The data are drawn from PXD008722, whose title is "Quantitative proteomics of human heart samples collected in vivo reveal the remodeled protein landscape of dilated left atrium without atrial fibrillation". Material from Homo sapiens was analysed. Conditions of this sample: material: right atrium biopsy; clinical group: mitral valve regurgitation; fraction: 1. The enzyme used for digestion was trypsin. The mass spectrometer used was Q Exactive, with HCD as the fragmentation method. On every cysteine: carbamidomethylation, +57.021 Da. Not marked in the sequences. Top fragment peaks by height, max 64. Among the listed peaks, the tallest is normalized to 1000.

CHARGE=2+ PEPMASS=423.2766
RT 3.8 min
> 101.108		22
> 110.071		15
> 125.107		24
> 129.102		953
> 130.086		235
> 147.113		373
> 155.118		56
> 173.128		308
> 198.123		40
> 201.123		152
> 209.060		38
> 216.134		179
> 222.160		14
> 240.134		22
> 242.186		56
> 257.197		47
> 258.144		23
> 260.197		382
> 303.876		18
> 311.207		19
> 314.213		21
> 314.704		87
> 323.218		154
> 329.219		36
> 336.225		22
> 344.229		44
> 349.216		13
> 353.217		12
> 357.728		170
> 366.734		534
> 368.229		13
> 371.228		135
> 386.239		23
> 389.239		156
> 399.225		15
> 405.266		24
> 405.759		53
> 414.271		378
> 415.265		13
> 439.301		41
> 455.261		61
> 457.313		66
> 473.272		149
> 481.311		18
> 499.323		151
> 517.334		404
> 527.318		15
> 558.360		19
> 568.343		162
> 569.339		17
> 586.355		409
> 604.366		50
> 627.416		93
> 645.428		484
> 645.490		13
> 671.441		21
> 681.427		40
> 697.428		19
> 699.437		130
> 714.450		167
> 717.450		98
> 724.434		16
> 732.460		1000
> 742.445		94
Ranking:
1. LSKKELK: 0.99
Precursor mass error: +0.5 ppm; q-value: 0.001; Observed mass: 844.539 Da; Stretches of unproven order: none
Identified fragments: 101.108 imm. K; 129.102 y1-H2O; 130.086 y1-NH3; 147.113 y1; 173.128 a2; 198.123 int SK-H2O; 201.123 b2; 216.134 int SK; 240.134 int KE-H2O; 242.186 y2-H2O; 257.197 int KK; 258.144 int KE; 260.197 y2; 311.207 b3-H2O; 314.213 y5-H2O 2+; 314.704 y5-NH3 2+; 323.218 y5 2+; 329.219 b3; 344.229 int SKK; 357.728 y6-H2O 2+; 366.734 y6 2+; 368.229 int KKE-H2O; 371.228 y3-H2O; 386.239 int KKE; 389.239 y3; 414.271 parent-H2O 2+; 439.301 b4-H2O; 457.313 b4; 473.272 int SKKE; 499.323 y4-H2O; 517.334 y4; 558.360 a5; 568.343 b5-H2O; 586.355 b5; 627.416 y5-H2O; 645.428 y5; 671.441 a6; 681.427 b6-H2O; 699.437 b6; 714.450 y6-H2O; 732.460 y6